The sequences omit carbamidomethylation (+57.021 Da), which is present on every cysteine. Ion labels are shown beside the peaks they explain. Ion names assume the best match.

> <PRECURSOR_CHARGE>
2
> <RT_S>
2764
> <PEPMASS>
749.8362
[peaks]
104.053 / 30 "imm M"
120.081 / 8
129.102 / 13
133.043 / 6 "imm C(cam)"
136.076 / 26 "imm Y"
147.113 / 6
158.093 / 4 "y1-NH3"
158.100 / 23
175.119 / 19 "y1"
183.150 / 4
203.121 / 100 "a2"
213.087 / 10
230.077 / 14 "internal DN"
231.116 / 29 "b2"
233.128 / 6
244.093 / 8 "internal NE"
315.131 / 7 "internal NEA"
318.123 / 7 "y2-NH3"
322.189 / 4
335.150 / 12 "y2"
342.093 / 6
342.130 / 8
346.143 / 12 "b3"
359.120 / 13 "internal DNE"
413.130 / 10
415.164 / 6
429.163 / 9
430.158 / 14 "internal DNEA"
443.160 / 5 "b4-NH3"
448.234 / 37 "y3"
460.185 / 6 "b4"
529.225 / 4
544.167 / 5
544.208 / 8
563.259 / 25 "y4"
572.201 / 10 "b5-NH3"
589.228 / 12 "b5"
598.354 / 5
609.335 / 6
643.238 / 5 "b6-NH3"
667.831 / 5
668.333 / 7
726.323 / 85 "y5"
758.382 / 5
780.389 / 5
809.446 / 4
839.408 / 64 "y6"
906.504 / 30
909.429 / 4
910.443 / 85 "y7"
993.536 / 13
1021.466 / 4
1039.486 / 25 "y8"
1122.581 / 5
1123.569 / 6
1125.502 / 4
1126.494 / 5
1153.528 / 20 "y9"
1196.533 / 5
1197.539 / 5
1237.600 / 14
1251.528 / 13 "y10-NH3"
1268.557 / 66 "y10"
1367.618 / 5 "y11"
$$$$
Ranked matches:
1. MVDNEAIYDICR	fair, 75%
2. MVDNEALYDICR	speculative, 25%
Precursor neutral mass: 1497.658 Da

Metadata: Sample details: organism: Phyllorhiza punctata; material: mantle; setting: aquarium-maintained adults. The proteins underwent trypsin digestion. Spectrometer: Q Exactive HF.